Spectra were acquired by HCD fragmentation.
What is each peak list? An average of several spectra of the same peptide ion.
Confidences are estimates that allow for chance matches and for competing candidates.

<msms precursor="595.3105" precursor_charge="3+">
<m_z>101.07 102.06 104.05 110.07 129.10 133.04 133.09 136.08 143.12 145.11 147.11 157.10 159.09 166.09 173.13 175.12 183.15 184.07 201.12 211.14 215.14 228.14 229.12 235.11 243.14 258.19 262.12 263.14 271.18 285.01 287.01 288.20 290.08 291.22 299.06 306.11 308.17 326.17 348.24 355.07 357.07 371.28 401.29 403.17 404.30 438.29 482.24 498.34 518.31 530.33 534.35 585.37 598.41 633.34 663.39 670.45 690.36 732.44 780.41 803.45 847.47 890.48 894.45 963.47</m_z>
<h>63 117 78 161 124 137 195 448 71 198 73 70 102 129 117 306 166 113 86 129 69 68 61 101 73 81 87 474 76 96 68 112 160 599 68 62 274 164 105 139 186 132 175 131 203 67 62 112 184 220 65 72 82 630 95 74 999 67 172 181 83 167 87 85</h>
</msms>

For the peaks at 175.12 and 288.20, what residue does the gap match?
Difference 113.08, in line with leucine or isoleucine (L/I) (residue mass 113.08).

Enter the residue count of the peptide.
A total of 13 residues.

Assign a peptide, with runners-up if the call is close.
(itraq4)-YPIDFNSIC(cam)EILR
ID confidence: 99%

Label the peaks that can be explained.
[(690.36, "y5+"), (633.34, "b4+"), (136.08, "imm Y"), (175.12, "y1+"), (308.17, "b1+"), (530.33, "y4+"), (145.11, "cleaved tag"), (518.31, "b3+"), (803.45, "y6+"), (401.29, "y3+"), (780.41, "b5+"), (890.48, "y7+"), (183.15, "internal PI-CO"), (326.17, "internal PID"), (290.08, "internal C(cam)E"), (133.04, "imm C(cam)"), (403.17, "internal IC(cam)E"), (211.14, "internal PI"), (102.06, "imm E"), (173.13, "internal SI-CO"), (288.20, "y2+"), (894.45, "b6+"), (262.12, "internal FN"), (201.12, "internal SI"), (963.47, "b7-H2O+"), (271.18, "y2-NH3+"), (243.14, "internal EI"), (215.14, "internal EI-CO"), (229.12, "internal ID")]